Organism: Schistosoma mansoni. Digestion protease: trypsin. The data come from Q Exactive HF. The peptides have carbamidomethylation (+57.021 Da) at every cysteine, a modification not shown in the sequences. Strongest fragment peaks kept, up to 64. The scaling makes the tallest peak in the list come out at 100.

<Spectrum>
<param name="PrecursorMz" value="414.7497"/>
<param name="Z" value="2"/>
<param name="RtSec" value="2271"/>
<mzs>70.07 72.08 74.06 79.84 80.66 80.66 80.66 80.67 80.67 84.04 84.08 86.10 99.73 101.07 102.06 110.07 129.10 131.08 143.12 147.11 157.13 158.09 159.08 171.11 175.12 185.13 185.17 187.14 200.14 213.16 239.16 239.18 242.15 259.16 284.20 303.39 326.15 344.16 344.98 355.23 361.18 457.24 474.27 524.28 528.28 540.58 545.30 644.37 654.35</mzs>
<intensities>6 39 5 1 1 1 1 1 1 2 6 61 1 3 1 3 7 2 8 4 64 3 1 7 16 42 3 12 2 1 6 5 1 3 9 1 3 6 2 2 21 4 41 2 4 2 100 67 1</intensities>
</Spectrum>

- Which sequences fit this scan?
  ALVALGER - 99%

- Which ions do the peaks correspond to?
  175.12 -> y1 | 361.18 -> y3 | 474.27 -> y4 | 545.30 -> y5 | 644.37 -> y6 | 185.13 -> b2 | 284.20 -> b3 | 355.23 -> b4 | 158.09 -> y1-17 | 344.16 -> y3-17 | 457.24 -> y4-17 | 528.28 -> y5-17 | 157.13 -> a2 | 143.12 -> VA-28 internal | 171.11 -> VA internal | 185.17 -> LV-28 internal | 213.16 -> LV internal | 242.15 -> ALG internal | 72.08 -> Imm-V | 84.04 -> Imm-E-18 | 86.10 -> Imm-L/I | 102.06 -> Imm-E

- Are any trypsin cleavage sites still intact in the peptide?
  There are none.

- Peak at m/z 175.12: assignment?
  m/z 175.12 is due to y1, that is, the last residue (R), charge 1+.

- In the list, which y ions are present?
  y1, y3, y4, y5 and y6.

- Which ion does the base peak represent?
  The annotation at m/z 545.30 is y5, which stands for the last 5 residues (ALGER), charge 1+.